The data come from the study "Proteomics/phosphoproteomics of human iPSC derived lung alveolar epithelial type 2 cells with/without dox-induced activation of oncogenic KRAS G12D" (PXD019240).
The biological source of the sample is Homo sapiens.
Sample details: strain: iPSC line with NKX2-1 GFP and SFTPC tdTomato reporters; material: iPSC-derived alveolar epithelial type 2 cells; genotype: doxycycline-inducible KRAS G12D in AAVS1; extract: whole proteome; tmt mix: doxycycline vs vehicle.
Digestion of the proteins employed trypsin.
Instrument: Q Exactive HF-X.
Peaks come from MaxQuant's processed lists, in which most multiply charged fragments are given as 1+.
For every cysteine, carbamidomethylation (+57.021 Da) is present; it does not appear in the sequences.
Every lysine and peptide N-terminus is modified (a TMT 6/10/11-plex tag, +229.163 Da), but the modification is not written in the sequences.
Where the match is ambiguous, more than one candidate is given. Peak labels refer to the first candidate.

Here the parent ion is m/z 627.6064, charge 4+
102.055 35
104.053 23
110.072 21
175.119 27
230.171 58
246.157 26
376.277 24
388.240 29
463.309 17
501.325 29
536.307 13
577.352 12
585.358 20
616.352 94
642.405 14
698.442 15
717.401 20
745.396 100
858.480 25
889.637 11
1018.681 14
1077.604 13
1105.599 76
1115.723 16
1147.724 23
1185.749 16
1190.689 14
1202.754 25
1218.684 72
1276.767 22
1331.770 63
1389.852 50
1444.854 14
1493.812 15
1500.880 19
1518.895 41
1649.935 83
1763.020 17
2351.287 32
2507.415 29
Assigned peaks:
mz,ion
175.119,y1
889.637,y3
1018.681,y4
1147.724,y5
1276.767,y6
1389.852,y7
1518.895,y8
1649.935,y9
1763.020,y10
388.240,b2
501.325,b3
616.352,b4
745.396,b5
858.480,b6
1500.880,y8-H2O
717.401,a5
2507.415,prec
102.055,imm(E)
104.053,imm(M)
230.171,whole tag
Best hit: SALDEIMEIEEEKKR [99%]
Mods: only the fixed ones; Molecular formula: C100[13C]12H190N23[15N]3O35S; Calculated monoisotopic mass: 2506.3921 Da; Mass error: +1.7 ppm; Matched intensity: 59%; Bond coverage: 12 of 14; Protein match: DNA/RNA-binding protein KIN17 (KIN, O60870); Protein positions: 259-273; Species: Homo sapiens